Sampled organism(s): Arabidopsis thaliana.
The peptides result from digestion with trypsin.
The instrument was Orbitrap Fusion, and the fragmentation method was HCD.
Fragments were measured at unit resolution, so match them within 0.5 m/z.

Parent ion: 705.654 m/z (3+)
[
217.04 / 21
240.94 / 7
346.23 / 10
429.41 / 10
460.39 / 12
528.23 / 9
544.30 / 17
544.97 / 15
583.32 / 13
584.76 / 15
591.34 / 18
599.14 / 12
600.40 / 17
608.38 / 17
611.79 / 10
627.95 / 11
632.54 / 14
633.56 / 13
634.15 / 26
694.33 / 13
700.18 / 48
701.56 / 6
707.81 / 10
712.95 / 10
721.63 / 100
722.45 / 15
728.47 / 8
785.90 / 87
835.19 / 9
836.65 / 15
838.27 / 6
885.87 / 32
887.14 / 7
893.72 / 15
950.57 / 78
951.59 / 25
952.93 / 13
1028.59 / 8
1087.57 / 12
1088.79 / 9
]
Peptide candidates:
1) SEETVKPEQHGGGFGDNGGGR | confident, 99%
Modified residues: none
Formula: C86H131N29O34
Monoisotopic mass: 2113.9413 Da
Matched intensity: 54%
Bonds covered: 10 of 20
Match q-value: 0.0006
Order taken from the database: S1-E2, E3-T4, V5-K6, P7-E8, G13-F14, G15-D16, N17-R21
Annotation:
- b_2, 217.04
- b_3 or y_4, 346.23
- b_4-H2O, 429.41
- y_5, 460.39
- b_5-H2O, 528.23
- y_12++, 544.30
- b_10++, 583.32
- y_13++, 608.38
- b_11++, 611.79
- y_7, 632.54
- y_15++, 721.63
- y_17++, 835.19
- y_9, 836.65
- y_18++ or b_17++, 885.87
- y_10, 893.72
- y_11, 950.57
- y_11 isotope, 951.59
- b_9, 1028.59
- y_12, 1087.57